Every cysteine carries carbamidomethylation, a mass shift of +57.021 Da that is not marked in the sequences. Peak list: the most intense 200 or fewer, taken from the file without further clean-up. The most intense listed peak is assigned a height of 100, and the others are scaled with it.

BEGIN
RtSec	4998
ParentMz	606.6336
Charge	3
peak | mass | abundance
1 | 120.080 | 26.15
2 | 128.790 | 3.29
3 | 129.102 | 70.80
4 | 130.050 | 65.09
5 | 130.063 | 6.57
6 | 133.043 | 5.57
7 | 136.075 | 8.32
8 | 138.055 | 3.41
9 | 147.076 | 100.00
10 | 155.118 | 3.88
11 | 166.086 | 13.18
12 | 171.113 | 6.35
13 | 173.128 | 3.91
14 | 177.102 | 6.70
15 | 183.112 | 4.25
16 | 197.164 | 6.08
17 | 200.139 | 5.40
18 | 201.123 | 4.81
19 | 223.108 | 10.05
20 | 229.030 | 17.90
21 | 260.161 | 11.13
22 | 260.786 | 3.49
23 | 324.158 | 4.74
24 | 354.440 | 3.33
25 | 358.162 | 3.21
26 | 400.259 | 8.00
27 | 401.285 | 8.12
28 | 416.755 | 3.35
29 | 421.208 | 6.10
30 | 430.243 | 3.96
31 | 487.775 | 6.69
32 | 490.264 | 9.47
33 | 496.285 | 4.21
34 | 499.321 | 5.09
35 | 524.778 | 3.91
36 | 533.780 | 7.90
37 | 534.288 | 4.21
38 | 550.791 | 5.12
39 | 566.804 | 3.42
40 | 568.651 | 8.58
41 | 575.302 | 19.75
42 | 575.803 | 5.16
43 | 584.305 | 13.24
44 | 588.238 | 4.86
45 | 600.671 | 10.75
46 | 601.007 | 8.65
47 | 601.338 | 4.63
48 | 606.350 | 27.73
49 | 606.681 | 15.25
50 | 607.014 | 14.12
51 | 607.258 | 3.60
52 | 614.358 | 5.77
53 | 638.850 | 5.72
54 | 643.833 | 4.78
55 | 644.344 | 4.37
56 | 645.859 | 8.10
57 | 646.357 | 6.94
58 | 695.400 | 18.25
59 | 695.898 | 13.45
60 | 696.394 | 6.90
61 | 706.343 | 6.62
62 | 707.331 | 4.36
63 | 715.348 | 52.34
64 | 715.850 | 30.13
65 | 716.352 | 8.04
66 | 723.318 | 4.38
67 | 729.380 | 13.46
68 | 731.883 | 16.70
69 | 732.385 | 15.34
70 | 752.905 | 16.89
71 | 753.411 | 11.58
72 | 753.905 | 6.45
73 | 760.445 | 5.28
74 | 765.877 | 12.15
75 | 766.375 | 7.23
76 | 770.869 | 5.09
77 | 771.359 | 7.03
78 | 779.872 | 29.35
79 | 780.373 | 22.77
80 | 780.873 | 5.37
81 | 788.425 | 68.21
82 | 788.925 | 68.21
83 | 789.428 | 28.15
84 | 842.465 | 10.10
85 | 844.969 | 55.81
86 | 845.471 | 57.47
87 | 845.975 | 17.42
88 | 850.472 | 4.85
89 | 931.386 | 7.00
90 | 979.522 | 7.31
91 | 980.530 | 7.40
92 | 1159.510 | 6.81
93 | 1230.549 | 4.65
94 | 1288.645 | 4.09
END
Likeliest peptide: KASIVDDIHSTFDELQ - 0.99
Chemical formula: C79H124N20O29
Theoretical neutral mass: 1816.8843 Da
Precursor mass error: -2.9 ppm
Bond coverage: 12 of 15
Protein: Tripartite motif-containing protein 2 (TRIM2, Q9C040)
Residues: 197-212
Measured neutral mass: 1816.879 Da
Explained peaks: 147.076 = y1, 130.050 = y1-NH3, 715.348 = b13^2+, 715.850 = b13^2+ iso1, 779.872 = b14^2+, 120.080 = imm. F, 780.373 = b14^2+ iso1, 575.302 = b11-H2O^2+, 729.380 = b7, 584.305 = b11^2+, 260.161 = y2, 842.465 = b8, 490.264 = b9^2+, 716.352 = b13^2+ iso2, 400.259 = b4, 533.780 = b10^2+, 980.530 = b9 iso1, 979.522 = b9, 771.359 = b14-NH3^2+, 706.343 = b13-H2O^2+, 614.358 = b6, 200.139 = b2, 780.873 = b14^2+ iso2, 575.803 = b11-H2O^2+ iso1, 499.321 = b5, 770.869 = b14-H2O^2+, 201.123 = internal SI, 183.112 = b2-NH3, 173.128 = internal SI-CO, 524.778 = b10-H2O^2+, 358.162 = internal DEL

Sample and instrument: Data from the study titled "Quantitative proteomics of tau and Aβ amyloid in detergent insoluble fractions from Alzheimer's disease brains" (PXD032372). The sample was taken from Homo sapiens. Recorded for this sample: material: frontal cortex; clinical group: Alzheimer's disease. Enzyme: Lys-N. Acquired on Orbitrap Eclipse with HCD.